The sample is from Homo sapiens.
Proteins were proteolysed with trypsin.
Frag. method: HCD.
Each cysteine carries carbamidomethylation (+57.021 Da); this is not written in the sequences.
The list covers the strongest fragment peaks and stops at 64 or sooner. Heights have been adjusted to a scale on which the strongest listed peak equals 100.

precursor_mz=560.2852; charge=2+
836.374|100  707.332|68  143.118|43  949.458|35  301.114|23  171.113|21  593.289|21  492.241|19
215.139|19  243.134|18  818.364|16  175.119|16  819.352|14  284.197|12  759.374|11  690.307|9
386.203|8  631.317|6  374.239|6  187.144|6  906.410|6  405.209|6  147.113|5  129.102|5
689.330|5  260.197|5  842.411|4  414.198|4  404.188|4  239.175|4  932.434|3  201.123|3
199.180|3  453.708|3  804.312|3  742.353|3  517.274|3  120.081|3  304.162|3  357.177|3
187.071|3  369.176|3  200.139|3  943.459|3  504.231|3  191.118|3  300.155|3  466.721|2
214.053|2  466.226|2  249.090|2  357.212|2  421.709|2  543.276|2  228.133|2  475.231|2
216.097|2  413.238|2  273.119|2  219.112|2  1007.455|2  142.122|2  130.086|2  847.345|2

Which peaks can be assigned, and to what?
| m/z | ion |
|---|---|
| 175.119 | y1 +R |
| 304.162 | y2 +Q(deam) |
| 405.209 | y3 +T |
| 492.241 | y4 +S |
| 593.289 | y5 +T |
| 707.332 | y6 +N |
| 836.374 | y7 +E |
| 949.458 | y8 +I |
| 475.231 | y8++ |
| 171.113 | b2 +GL |
| 284.197 | b3 +I |
| 413.238 | b4 +E |
| 690.307 | y6-NH3 |
| 818.364 | y7-H2O |
| 819.352 | y7-NH3 |
| 932.434 | y8-NH3 |
| 466.226 | y8-H2O++ |
| 466.721 | y8-NH3++ |
| 143.118 | a2 |
| 215.139 | internal-IE-CO |
| 216.097 | internal-NT |
| 243.134 | internal-IE |
| 357.177 | internal-IEN |

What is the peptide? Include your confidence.
GLIENTSTQ(deam)R
Confidence: almost certain
Alternative assignments: none found

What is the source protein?
Envoplakin (EVPL, Q92817), residues 1886 to 1895.